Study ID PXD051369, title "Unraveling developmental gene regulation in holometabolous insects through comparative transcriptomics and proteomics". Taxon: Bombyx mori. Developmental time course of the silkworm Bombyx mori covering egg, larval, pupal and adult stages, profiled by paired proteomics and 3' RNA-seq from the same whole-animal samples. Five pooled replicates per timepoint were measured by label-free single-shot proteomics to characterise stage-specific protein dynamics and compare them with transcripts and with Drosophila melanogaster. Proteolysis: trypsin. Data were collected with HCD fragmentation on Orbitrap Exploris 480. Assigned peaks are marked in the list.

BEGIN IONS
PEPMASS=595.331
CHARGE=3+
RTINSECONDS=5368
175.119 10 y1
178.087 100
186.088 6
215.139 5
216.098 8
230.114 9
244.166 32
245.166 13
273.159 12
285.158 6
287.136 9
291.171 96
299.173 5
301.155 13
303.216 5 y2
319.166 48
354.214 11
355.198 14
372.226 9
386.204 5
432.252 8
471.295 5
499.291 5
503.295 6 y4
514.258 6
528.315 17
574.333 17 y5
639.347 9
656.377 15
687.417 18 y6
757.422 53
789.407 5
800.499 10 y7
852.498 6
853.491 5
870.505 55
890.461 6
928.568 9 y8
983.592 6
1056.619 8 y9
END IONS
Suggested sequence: (+42.01)-ASQTQGIQQLLAAEKR
Match probability: 90%
Mods: acetylation on the N-terminus
Formula: C75H130N24O26
Calculated monoisotopic mass: 1782.9588 Da
Explained intensity: 12%
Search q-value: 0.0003
Order not shown by the fragments: A1-I7, A13-E14